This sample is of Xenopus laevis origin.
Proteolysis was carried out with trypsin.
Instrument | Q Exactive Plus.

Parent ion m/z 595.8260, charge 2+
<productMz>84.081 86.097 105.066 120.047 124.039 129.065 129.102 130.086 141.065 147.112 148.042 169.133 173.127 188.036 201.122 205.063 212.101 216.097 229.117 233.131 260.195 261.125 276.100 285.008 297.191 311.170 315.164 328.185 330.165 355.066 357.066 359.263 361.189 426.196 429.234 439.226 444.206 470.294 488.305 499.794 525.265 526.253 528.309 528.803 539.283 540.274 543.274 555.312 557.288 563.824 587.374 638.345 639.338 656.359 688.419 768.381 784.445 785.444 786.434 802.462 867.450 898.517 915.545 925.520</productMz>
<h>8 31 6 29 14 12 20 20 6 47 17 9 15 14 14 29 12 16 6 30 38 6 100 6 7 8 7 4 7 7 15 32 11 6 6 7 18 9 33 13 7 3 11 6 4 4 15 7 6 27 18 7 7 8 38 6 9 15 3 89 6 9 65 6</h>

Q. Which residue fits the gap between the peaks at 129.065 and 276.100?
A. The step is 147.035; methionine (M) with oxidation has residue mass 147.035 and matches it.

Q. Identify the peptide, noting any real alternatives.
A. AGM(+15.99)INTVEVLK (prob. 0.99)

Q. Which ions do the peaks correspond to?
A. 84.081 Imm-K-NH3; 86.097 Imm-L/I; 129.065 b2; 129.102 y1-H2O; 130.086 y1-NH3; 147.112 y1; 173.127 int. TV-CO; 201.122 int. TV; 205.063 int. GM(+15.99); 212.101 b3-CH4SO; 216.097 int. NT; 229.117 int. VE; 233.131 int. M(+15.99)I-CO; 260.195 y2; 261.125 int. M(+15.99)I; 276.100 b3; 315.164 int. NTV; 328.185 int. VEV; 330.165 int. TVE; 359.263 y3; 429.234 int. TVEV; 439.226 b5-CH4SO; 444.206 int. NTVE; 470.294 y4-H2O; 488.305 y4; 540.274 b6-CH4SO; 563.824 p-CH4SO++; 587.374 y5; 639.338 b7-CH4SO; 688.419 y6; 768.381 b8-CH4SO; 784.445 y7-H2O; 802.462 y7; 867.450 b9-CH4SO; 898.517 y8-NH3; 915.545 y8